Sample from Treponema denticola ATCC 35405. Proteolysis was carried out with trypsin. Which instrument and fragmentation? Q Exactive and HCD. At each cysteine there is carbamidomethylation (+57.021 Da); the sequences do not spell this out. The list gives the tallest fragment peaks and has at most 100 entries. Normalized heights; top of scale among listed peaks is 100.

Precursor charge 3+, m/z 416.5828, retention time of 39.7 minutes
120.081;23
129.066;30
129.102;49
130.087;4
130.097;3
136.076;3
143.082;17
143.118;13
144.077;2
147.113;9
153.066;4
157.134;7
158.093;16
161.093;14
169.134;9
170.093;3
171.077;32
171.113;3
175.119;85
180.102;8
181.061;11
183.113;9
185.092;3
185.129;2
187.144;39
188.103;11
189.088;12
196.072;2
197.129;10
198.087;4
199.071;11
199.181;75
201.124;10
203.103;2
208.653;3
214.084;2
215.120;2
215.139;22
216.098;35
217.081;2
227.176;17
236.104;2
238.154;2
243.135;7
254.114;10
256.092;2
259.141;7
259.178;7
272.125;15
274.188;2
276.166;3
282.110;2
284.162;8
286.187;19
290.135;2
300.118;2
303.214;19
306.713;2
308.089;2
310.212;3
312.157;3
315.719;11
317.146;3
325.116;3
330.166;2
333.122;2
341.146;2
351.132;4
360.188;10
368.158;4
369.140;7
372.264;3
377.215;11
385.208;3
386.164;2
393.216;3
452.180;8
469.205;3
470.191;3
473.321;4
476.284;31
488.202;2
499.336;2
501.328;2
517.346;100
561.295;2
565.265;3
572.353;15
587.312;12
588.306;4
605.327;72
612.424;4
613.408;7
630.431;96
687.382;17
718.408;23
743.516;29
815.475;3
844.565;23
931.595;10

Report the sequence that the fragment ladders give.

Neutral precursor mass: 1246.727 Da, from m/z 416.5828 at charge 3+.

From the C-terminus, the y series, with water plus one proton (19.018) as its origin:
y1 175.119: +156.101 = R
y2 303.214: +128.095 = K
y4 517.346: +214.132 = possibly L/I + T (order not shown)
y5 630.431: +113.085 = L/I
y6 743.516: +113.085 = L/I
y7 844.565: +101.049 = T
y8 931.595: +87.030 = S
From the last y ion to the whole peptide (MH+): 316.14 = possibly C(+57.02) + R (order not shown)

Beginning at a proton (1.007), read the b ions from the N-terminus:
b2 216.098: +215.091 = possibly N + T, or Q + S (order not shown)
b3 317.146: +101.048 = T

Reading, N- to C-terminus: <gap 215.091>TSTLL<gap 214.132>KR (unresolved stretches are given as masses). Leu and Ile weigh the same, so both are written L.

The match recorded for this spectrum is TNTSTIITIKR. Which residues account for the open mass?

215.091: TN, 215.091 by calculation
214.132: TI, 214.132 by calculation
The peptide's calculated mass is 1246.725 Da.

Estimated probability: 99%
Marked peaks: y1-NH3 = 158.093; y1 = 175.119; a2 = 188.103; b2-H2O = 198.087; b2-NH3 = 199.071; y3++ = 208.653; b2 = 216.098; y4++ = 259.178; int TST-H2O = 272.125; y2-NH3 = 286.187; int TST = 290.135; b3-NH3 = 300.118; y2 = 303.214; y5-H2O++ = 306.713; y5++ = 315.719; b3 = 317.146; y6++ = 372.264; b4-H2O = 386.164; b5-NH3 = 488.202; y4-H2O = 499.336; y4 = 517.346; y5-H2O = 612.424; y5-NH3 = 613.408; y5 = 630.431; y6 = 743.516; y7 = 844.565; y8 = 931.595